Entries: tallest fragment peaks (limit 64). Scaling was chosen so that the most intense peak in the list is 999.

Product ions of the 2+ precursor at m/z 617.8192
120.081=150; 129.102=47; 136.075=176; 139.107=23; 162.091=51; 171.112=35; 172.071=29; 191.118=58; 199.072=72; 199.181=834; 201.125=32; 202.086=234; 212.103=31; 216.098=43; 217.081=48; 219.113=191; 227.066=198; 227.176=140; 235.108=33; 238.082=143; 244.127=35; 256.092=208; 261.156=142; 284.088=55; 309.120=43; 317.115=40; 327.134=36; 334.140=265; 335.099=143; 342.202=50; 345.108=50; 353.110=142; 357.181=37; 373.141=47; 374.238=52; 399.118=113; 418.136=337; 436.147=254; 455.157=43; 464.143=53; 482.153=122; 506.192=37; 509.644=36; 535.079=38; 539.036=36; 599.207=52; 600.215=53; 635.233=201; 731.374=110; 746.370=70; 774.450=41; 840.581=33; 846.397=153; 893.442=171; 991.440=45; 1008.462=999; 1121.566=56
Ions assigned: 1008.462 (y8+), 199.181 (a2+), 893.442 (y7+), 120.081 (immonium F), 261.156 (y2+), 227.176 (b2+), 746.370 (y6+), 1121.566 (y9+), 374.238 (y3+), 342.202 (b3+), 129.102 (y1-H2O+), 991.440 (y8-NH3+), 506.192 (int(DFEN)), 244.127 (y2-NH3+)
Peptide call: LIDFENEINK [confident, 99%]
Mods: none
Formula: C55H87N13O19
Precursor error: -0.2 ppm
Matched intensity: 41%
Cleavages seen: 6 of 9
Protein match: Citron Rho-interacting kinase-like (LOC113508205, A0A7E5X1D0)
Protein positions: 431-440
Protein's organism: Trichoplusia ni

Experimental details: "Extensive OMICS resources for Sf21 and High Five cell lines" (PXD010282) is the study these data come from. The study covers Spodoptera frugiperda and Trichoplusia ni. Conditions of this sample: strain: High Five; material: cells; extract: tryptic peptides, high pH reversed-phase prefractionated; method: MaxQuant Andromeda peak list, HCD FTMS. Protease for the digest: trypsin. Processing: isotope clusters collapsed and converted to charge 1; other peaks left as measured.